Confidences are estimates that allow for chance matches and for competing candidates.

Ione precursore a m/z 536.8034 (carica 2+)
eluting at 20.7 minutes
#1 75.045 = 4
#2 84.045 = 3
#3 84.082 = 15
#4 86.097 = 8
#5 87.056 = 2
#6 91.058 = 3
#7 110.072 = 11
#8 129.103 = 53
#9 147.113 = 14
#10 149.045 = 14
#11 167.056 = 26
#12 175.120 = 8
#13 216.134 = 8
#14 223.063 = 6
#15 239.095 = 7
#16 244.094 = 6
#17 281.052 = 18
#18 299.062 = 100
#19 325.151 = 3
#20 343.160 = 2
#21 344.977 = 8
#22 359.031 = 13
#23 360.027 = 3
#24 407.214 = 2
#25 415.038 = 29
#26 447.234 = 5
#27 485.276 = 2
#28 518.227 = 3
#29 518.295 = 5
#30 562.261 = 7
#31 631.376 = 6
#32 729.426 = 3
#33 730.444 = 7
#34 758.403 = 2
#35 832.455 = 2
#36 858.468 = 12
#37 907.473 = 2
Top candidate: ENVVLNKEK (0.90)
Precursor mass error: -0.2 ppm
Intensity explained: 30%
Cleavages seen: 5 of 8
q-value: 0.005
From protein: Eukaryotic translation initiation factor 3 subunit A (PF3D7_1212700, Q8I5S6)
Neutral mass: 1071.592 Da
Identified fragments:
84.045,immonium E-H2O
84.082,immonium K-NH3
86.097,immonium L/I
87.056,immonium N
129.103,y1-H2O
147.113,y1
244.094,b2
325.151,b3-H2O
343.160,b3
518.295,y4
631.376,y5
730.444,y6

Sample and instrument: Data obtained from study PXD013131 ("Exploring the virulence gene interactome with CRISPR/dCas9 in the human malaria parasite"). The sample originates from Plasmodium falciparum 3D7. Experimental condition: strain: 3D7. The proteins had been digested by trypsin. The peptide ions were fragmented by HCD; the mass spectrometer was Q Exactive HF-X.